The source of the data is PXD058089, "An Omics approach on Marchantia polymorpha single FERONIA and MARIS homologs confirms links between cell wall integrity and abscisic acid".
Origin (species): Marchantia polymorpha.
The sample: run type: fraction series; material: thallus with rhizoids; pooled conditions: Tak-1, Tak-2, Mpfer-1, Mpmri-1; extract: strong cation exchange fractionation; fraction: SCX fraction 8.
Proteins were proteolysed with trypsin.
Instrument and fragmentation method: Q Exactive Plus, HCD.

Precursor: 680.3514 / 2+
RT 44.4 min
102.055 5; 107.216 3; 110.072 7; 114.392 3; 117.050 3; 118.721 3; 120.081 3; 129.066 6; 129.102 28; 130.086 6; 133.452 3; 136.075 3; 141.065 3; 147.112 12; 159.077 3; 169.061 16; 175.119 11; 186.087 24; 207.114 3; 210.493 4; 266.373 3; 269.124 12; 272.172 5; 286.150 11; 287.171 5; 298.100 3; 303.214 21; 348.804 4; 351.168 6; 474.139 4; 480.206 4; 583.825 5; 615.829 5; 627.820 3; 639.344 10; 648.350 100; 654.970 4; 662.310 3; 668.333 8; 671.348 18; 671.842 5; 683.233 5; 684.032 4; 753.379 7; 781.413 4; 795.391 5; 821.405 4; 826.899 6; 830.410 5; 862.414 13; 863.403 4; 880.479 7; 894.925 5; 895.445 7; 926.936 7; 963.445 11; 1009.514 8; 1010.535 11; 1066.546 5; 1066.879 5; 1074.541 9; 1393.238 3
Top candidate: ERPIGDLVEGM(ox)K
Confidence: almost certain
Modified residues: oxidation on M11 | Chemical formula: C57H98N16O20S | Calculated monoisotopic mass: 1358.6864 Da | Mass error: +1.4 ppm | Organism: Marchantia polymorpha | Stretches of unproven order: P3-D6
Peaks accounted for: 147.112 (y1); 351.168 (y3); 480.206 (y4); 1074.541 (y10); 615.829 (y11^2+); 286.150 (b2); 668.333 (b6); 781.413 (b7); 880.479 (b8); 1009.514 (b9); 1066.546 (b10); 129.102 (y1-H2O); 130.086 (y1-NH3); 287.171 (y3-CH4SO); 583.825 (y11-CH4SO^2+); 269.124 (b2-NH3); 102.055 (a1); 648.350 (precursor-CH4SO^2+); 671.348 (precursor-H2O^2+); 671.842 (precursor-NH3^2+)